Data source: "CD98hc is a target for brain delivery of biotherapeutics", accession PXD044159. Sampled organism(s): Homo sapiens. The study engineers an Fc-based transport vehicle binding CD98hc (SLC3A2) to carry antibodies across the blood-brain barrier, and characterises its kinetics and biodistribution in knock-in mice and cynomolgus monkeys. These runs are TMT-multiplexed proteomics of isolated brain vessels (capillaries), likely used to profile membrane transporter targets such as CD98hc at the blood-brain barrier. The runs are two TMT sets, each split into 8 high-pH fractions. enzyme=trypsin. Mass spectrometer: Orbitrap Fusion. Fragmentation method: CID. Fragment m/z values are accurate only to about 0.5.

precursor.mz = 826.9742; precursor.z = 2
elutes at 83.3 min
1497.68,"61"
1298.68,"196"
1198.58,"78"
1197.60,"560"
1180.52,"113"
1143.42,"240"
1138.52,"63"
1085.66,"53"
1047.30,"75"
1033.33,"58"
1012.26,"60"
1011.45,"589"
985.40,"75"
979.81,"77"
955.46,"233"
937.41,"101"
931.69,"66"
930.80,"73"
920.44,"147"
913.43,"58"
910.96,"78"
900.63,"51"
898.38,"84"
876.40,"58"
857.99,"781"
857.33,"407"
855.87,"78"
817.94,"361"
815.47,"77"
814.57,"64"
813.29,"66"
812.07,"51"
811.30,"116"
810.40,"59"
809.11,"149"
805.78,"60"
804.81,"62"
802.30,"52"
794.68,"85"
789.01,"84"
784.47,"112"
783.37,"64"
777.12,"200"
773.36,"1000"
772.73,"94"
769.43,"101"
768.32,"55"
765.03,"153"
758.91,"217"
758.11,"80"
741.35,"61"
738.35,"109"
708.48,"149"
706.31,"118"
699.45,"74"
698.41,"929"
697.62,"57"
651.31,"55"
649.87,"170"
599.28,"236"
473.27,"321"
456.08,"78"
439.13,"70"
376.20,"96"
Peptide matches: {"QLITPDSSLPQPK(tmt)": "99%"}
Calculated monoisotopic mass: 1651.9348 Da | Error: -0.6 ppm | Share of listed intensity explained: 39% | Bonds covered: 9 of 12 | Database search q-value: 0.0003 | Organism: Homo sapiens | Precursor neutral mass: 1651.934 Da | Order not fixed by the main ion series: Q1-L2, P5-D6, P10-Q11
Ion assignments: 376.20 y1 | 473.27 y2 | 698.41 y4 | 811.30 y5 | 898.38 y6 | 985.40 y7 | 1197.60 y9 | 599.28 y9²⁺ | 1298.68 y10 | 649.87 y10²⁺ | 706.31 y11²⁺ | 955.46 b9 | 1180.52 b11 | 439.13 b4-NH3 | 651.31 b6-NH3 | 738.35 b7-NH3 | 937.41 b9-H2O | 817.94 precursor-H2O²⁺ | 699.45 y4+i | 1198.58 y9+i